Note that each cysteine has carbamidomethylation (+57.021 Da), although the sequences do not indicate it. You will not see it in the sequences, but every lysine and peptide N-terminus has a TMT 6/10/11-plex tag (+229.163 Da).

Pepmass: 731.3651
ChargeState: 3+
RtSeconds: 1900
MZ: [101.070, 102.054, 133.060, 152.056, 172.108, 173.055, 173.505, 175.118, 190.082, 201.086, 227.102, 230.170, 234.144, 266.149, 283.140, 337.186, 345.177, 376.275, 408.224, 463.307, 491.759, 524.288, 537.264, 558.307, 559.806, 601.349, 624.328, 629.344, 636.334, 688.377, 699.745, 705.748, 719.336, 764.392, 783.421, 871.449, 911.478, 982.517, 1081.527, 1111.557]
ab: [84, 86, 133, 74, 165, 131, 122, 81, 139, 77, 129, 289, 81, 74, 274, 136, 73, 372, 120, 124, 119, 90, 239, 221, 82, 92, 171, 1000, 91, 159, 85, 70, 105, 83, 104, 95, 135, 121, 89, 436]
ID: AQEAPGQAEPPAAAEVQGAGN, probable
Formula: C89[13C]4H147N26[15N]O34
Calculated monoisotopic mass: 2191.0708 Da
Precursor mass error: +1.2 ppm
Matched intensity: 61%
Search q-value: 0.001
From protein: Na(+)/H(+) exchange regulatory cofactor NHE-RF1 (NHERF1, O14745)
Location: 113-133
Species: Homo sapiens
Observed mass: 2191.073 Da
Order not shown by the fragments: A1-E3, P5-G6, P10-A19
Marked peaks: 101.070 (Q immonium), 102.054 (E immonium), 133.060 (y1), 173.055 (y2-NH3), 190.082 (y2), 230.170 (whole tag), 266.149 (internal PPA), 283.140 (internal PGQ), 337.186 (internal PPAA), 408.224 (internal PPAAA), 537.264 (internal PPAAAE), 558.307 (b3), 601.349 (a4), 629.344 (b4), 783.421 (b6), 911.478 (b7), 982.517 (b8), 1081.527 (y12), 1111.557 (b9)

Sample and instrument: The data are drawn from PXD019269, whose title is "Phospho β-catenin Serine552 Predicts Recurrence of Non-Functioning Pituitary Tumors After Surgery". The sample comes from Homo sapiens. The peptides result from digestion with trypsin. Data were collected with HCD fragmentation on LTQ Orbitrap.